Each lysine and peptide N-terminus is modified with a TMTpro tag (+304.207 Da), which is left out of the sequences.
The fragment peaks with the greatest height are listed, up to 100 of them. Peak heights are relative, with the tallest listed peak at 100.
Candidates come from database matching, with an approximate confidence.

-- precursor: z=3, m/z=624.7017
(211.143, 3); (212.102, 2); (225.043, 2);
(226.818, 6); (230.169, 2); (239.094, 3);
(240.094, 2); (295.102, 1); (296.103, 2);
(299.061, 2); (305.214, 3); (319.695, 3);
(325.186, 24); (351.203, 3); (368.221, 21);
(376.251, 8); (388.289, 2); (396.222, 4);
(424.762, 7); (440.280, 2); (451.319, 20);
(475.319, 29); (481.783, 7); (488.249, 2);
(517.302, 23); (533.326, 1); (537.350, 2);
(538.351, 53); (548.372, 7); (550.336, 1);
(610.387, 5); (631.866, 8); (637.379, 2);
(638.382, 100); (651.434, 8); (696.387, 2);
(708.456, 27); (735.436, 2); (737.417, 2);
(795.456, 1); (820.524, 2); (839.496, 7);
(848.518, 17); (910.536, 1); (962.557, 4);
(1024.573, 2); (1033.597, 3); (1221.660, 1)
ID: AVYPINAMGISK, probability 0.99
Formula: C73[13C]14H144N16[15N]4O22S
Error: -0.2 ppm
Matched intensity: 74%
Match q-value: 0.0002
Interpreted peaks: internal-PI 211.14, cleaved tag 305.21, internal-PIN 325.19, b1 376.25, internal-PINA 396.22, y1 451.32, b2 475.32, internal-YPIN 488.25, y2 538.35, a3 610.39, b3 638.38, y3 651.43, y4 708.46, b4 735.44, a5 820.52, y5 839.50, b5 848.52, y6 910.54, b6 962.56, y7 1024.57, b7 1033.60, b9 1221.66

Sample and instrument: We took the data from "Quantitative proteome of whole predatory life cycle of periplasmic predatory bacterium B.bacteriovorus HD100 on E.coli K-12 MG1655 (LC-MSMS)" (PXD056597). Species: Bdellovibrio bacteriovorus HD100. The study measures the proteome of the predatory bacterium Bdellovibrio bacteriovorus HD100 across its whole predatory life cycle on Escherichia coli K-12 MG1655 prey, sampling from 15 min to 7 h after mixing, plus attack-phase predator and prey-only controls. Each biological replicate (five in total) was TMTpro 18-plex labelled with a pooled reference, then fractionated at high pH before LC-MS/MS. Sample conditions: strain: HD100 and K-12 MG1655; material: cell pellet; genotype: wild type; medium: Ca/HEPES buffer. Proteins were proteolysed with trypsin. Instrument = Orbitrap Fusion Lumos.